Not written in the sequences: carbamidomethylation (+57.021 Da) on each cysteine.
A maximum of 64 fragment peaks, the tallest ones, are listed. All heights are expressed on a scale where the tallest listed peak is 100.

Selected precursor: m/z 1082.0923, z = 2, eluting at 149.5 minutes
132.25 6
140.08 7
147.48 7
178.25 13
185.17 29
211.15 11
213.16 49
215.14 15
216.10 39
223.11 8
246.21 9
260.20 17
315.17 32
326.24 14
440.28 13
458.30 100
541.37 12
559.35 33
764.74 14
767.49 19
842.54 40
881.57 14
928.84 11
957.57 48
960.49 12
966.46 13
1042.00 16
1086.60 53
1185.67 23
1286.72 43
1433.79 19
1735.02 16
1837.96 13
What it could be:
1. VILTSDTFTVEN(+0.98)GLLTPTLK (prob. 99%)
Matched intensity: 66%
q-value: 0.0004
Protein: Long-chain-fatty-acid--CoA ligase (acs-5, Q9XWD1)
Protein positions: 644-663
Observed mass: 2162.170 Da
Order not fixed by the main ion series: V1-I2, T4-T7, G13-L15, P17-T18, L19-K20
Explained peaks:
132.25 6 ?
140.08 7 ?
147.48 7 ?
178.25 13 ?
185.17 29 a2+
211.15 11 ?
213.16 49 b2+
215.14 15 internal LT
216.10 39 ?
223.11 8 ?
246.21 9 ?
260.20 17 y2+
315.17 32 ?
326.24 14 b3+
440.28 13 y4-H2O+
458.30 100 y4+
541.37 12 ?
559.35 33 y5+
764.74 14 ?
767.49 19 ?
842.54 40 y8+
881.57 14 ?
928.84 11 ?
957.57 48 y9+
960.49 12 ?
966.46 13 ?
1042.00 16 ?
1086.60 53 y10+
1185.67 23 y11+
1286.72 43 y12+
1433.79 19 y13+
1735.02 16 ?
1837.96 13 y17+

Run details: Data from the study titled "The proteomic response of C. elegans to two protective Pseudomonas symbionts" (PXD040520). Organism: Caenorhabditis elegans. Digestion enzyme: trypsin. The instrument was Orbitrap Fusion Lumos, and the fragmentation method was HCD.